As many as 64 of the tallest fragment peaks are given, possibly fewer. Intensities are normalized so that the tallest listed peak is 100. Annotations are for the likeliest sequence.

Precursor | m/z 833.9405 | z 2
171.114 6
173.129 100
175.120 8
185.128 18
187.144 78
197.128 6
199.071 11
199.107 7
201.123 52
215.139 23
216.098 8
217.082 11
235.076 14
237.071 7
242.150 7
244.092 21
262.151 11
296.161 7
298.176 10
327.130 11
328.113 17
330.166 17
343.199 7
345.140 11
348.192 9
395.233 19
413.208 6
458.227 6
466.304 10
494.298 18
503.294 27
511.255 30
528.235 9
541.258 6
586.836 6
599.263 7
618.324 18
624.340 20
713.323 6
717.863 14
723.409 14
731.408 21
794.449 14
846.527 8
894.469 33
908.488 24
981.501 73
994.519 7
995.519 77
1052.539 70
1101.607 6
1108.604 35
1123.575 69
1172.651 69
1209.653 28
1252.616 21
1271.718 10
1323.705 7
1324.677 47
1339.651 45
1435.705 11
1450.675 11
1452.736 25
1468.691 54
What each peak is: [(185.128, "y1"), (187.144, "a2"), (197.128, "b2-H2O"), (215.139, "b2"), (327.130, "int QDT-H2O"), (330.166, "int DTL"), (343.199, "b3"), (345.140, "int QDT"), (348.192, "y2"), (458.227, "b4"), (511.255, "y3"), (541.258, "b5-H2O"), (624.340, "y4"), (717.863, "y12-H2O^2+"), (723.409, "y5"), (794.449, "y6"), (908.488, "y7"), (995.519, "y8"), (1108.604, "y9"), (1209.653, "y10"), (1324.677, "y11"), (1435.705, "y12-NH3"), (1452.736, "y12")]
Hits:
  TLQDTLSNAVIYYR(+10): 99%
Molecular formula: C68[13C]6H117N15[15N]4O24; Calculated monoisotopic mass: 1665.8602 Da; Mass error: +3.8 ppm; Explained intensity: 37%; Protein: Kelch repeat and BTB domain-containing protein 4 (KBTBD4, Q9NVX7); Location: 355-368; Protein's organism: Homo sapiens; Stretches of unproven order: T1-L2

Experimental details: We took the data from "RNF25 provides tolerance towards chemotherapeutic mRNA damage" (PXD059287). In terms of species, the sample is from Homo sapiens. Sample conditions: strain: HAP1; material: cells; dose: 5 µM; time: 4 hours; extract: diGly (ubiquitin remnant) peptide enrichment. The proteins were cleaved with trypsin. Acquisition: HCD on Q Exactive Plus.